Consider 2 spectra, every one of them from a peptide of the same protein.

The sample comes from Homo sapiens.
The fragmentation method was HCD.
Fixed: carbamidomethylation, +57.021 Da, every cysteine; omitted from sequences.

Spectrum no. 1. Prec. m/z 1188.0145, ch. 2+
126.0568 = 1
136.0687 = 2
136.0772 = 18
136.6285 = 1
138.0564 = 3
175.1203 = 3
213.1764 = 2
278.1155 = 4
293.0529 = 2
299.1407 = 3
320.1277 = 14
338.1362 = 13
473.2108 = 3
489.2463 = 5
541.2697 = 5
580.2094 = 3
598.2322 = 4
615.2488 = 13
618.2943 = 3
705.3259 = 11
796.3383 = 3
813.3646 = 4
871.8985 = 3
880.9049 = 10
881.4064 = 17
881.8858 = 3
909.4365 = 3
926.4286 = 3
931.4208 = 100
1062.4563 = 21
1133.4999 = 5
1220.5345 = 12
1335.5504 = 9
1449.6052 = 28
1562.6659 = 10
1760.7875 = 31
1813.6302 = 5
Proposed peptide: SSYYNPTLNDSAMPESEENAR (confidence 0.99)
Matched peaks: {"y(1)+": 175.1203, "y(4)+": 489.2463, "y(5)+": 618.2943, "y(6)+": 705.3259, "y(8)+": 931.4208, "y(9)+": 1062.4563, "y(10)+": 1133.4999, "y(11)+": 1220.5345, "y(12)+": 1335.5504, "y(13)+": 1449.6052, "y(14)+": 1562.6659, "y(16)+": 1760.7875, "y(16)++": 880.9049, "b(3)+": 338.1362, "b(5)+": 615.2488, "b(7)+": 813.3646, "b(8)+": 926.4286, "y(16)-H2O++": 871.8985, "b(3)-H2O+": 320.1277, "b(7)-NH3+": 796.3383, "int(YN)": 278.1155, "int(PTLND)": 541.2697, "immonium Y": 136.0772, "y(16)++ isotope": 881.4064}

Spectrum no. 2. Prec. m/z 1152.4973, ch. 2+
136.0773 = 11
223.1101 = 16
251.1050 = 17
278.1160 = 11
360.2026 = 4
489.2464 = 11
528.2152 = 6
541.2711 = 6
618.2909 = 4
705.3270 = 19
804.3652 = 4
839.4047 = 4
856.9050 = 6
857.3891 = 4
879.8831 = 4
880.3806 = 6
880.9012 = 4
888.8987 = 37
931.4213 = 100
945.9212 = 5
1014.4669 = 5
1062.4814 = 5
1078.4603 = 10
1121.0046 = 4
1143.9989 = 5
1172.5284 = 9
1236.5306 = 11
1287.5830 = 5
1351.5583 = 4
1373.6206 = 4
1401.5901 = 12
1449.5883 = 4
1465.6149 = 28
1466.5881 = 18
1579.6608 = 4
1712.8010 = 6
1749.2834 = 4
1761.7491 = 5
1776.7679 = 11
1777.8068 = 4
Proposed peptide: SYYNPTLNDSAM[Oxidation]PESEENAR (confidence 0.99)
Matched peaks: {"y(3)+": 360.2026, "y(4)+": 489.2464, "y(5)+": 618.2909, "y(6)+": 705.3270, "y(8)+": 931.4213, "y(9)+": 1078.4603, "y(11)+": 1236.5306, "y(12)+": 1351.5583, "y(13)+": 1465.6149, "y(16)++": 888.8987, "y(17)++": 945.9212, "b(2)+": 251.1050, "b(4)+": 528.2152, "b(7)+": 839.4047, "y(9)-CH4SO+": 1014.4669, "y(11)-CH4SO+": 1172.5284, "y(16)-CH4SO+": 1712.8010, "y(16)-CH4SO++": 856.9050, "y(16)-NH3++": 880.3806, "a(2)+": 223.1101, "precursor-NH3++": 1143.9989, "int(YN)": 278.1160, "int(PTLND)": 541.2711, "immonium Y": 136.0773}

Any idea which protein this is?
Mucin-15 (MUC15, Q8N387).

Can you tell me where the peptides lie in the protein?
SSYYNPTLNDSAMPESEENAR (299-319), SYYNPTLNDSAMPESEENAR (300-319).

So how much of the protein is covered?
6% coverage, from 21 of 334 residues.